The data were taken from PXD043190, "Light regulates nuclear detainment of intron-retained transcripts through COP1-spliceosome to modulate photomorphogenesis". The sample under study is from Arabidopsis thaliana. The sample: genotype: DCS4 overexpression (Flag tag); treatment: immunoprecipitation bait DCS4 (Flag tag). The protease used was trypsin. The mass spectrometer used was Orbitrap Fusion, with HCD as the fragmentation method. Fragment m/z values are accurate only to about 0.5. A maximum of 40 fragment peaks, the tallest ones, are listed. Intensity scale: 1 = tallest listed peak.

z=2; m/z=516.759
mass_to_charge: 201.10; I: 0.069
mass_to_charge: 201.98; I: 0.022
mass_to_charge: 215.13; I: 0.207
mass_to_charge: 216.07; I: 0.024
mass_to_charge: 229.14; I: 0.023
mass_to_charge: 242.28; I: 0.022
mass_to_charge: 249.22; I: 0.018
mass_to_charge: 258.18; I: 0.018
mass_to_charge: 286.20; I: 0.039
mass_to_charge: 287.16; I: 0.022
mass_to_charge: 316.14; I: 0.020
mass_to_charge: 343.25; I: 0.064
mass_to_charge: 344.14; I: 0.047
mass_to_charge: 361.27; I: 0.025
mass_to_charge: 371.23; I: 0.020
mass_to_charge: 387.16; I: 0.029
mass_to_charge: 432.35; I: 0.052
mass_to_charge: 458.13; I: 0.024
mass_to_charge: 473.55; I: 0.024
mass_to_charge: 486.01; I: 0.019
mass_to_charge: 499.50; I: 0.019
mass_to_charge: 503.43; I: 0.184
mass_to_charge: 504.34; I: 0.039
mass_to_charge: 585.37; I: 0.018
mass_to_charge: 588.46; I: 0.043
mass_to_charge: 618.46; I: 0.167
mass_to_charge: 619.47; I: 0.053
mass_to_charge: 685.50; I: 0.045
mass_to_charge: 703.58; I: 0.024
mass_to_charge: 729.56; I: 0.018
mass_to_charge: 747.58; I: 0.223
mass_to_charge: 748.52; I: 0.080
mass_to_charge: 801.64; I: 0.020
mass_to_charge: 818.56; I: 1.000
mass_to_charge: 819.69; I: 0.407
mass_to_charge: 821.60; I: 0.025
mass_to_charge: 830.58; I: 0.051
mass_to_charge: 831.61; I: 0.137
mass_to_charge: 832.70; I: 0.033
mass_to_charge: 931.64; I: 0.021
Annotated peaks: 215.13 -> b2 | 286.20 -> b3 | 343.25 -> y2-H2O | 361.27 -> y2 | 432.35 -> y3 | 503.43 -> y4 | 504.34 -> y4 13C | 618.46 -> y5 | 619.47 -> y5 13C | 747.58 -> y6 | 748.52 -> y6 13C | 818.56 -> y7 | 819.69 -> y7 13C | 830.58 -> a8 | 931.64 -> y8
First choice: TLAEDAAWR
Posterior probability: 0.99
Modifications: none
Elemental formula: C45H69N13O15
Monoisotopic mass: 1031.5036 Da
Intensity explained: 77%
Bond coverage: 7 of 8
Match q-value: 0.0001
Observed mass: 1031.503 Da
Residues the ladder does not order: W8-R9